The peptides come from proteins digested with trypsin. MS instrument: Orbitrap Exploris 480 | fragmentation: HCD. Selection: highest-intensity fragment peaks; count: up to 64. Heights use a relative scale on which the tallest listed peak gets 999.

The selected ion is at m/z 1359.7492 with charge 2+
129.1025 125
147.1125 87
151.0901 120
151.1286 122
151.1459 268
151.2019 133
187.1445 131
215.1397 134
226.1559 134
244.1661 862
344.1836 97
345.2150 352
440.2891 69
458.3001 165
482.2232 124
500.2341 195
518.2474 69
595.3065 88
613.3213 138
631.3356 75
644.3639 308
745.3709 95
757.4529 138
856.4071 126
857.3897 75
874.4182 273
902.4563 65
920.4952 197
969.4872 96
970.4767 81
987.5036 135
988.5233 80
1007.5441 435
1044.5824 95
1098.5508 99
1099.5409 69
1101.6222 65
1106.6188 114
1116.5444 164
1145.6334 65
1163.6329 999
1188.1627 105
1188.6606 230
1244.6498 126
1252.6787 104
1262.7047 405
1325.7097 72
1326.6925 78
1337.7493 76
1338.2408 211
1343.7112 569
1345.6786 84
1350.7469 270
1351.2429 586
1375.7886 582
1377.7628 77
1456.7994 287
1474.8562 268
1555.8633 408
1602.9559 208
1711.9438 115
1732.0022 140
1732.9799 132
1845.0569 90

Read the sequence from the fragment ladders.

Precursor m/z = 1359.7492, charge = 2+, neutral mass = 2717.484 Da.

y fragments, read from the C-terminus, starting with one water and one proton (19.018):
y1 147.1125: +128.0947 = K
y2 244.1661: +97.0536 = P
y3 345.2150: +101.0489 = T
y4 458.3001: +113.0851 = L/I
y ion 644.3639: +186.0638 = maybe W, or A + D, or E + G; order not shown
y ion 757.4529: +113.0890 = L/I
y ion 1007.5441: +250.0912 = maybe C + F, or S + Y; order not shown
y ion 1106.6188: +99.0747 = V
y ion 1163.6329: +57.0141 = G
y ion 1262.7047: +99.0718 = V
y ion 1375.7886: +113.0839 = L/I
y ion 1474.8562: +99.0676 = V
y ion 1602.9559: +128.0997 = K
y ion 1732.0022: +129.0463 = E
Interval from the last y ion to the full peptide (MH+): 986.49 = a gap of unknown composition

The b series goes from the N-terminus, and its starting value is a proton (1.007):
b2 215.1397: +214.1324 = maybe L/I + T; order not shown
b3 344.1836: +129.0439 = E
b5 518.2474: +174.0638 = maybe A + C, or S + S; order not shown
b6 631.3356: +113.0882 = L/I
b7 745.3709: +114.0353 = N
b8 874.4182: +129.0473 = E
b9 987.5036: +113.0854 = L/I
b10 1116.5444: +129.0408 = E
b11 1244.6498: +128.1054 = K
b12 1343.7112: +99.0614 = V
b13 1456.7994: +113.0882 = L/I
b14 1555.8633: +99.0639 = V
b16 1711.9438: +156.0805 = maybe G + V; order not shown

So far the sequence reads [gap 214.1324]E[gap 174.0638]LNELEKVLVGV[gap 250.0912]L[gap 186.0638]LTPK, with masses in place of the unread parts. Any L could be I.

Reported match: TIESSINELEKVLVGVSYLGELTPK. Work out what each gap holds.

TI weighs 214.132, for the gap of 214.1324.
SS weighs 174.064, for the gap of 174.0638.
SY weighs 250.095, for the gap of 250.0912.
GE weighs 186.064, for the gap of 186.0638.
Whole peptide: calculated 2717.474 Da, measured 2717.484.

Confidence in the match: 99%
Fragment ions: [(147.1125, "y1 +K"), (244.1661, "y2 +P"), (345.2150, "y3 +T"), (458.3001, "y4 +L"), (644.3639, "y6 +GE"), (757.4529, "y7 +L"), (1007.5441, "y9 +SY"), (1106.6188, "y10 +V"), (1163.6329, "y11 +G"), (1262.7047, "y12 +V"), (1375.7886, "y13 +L"), (1474.8562, "y14 +V"), (1602.9559, "y15 +K"), (1732.0022, "y16 +E"), (1044.5824, "y19^2+ +NEL"), (1188.1627, "y22^2+ +SSI"), (1252.6787, "y23^2+ +E"), (215.1397, "b2 +TI"), (344.1836, "b3 +E"), (518.2474, "b5 +SS"), (631.3356, "b6 +I"), (745.3709, "b7 +N"), (874.4182, "b8 +E"), (987.5036, "b9 +L"), (1116.5444, "b10 +E"), (1244.6498, "b11 +K"), (1343.7112, "b12 +V"), (1456.7994, "b13 +L"), (1555.8633, "b14 +V"), (1711.9438, "b16 +GV"), (129.1025, "y1-H2O"), (226.1559, "y2-H2O"), (440.2891, "y4-H2O"), (1145.6334, "y11-H2O"), (500.2341, "b5-H2O"), (613.3213, "b6-H2O"), (856.4071, "b8-H2O"), (857.3897, "b8-NH3"), (969.4872, "b9-H2O"), (970.4767, "b9-NH3"), (1325.7097, "b12-H2O"), (1326.6925, "b12-NH3"), (187.1445, "a2"), (1350.7469, "prec-H2O^2+"), (1351.2429, "prec-NH3^2+"), (1188.6606, "y22^2+ 13C")]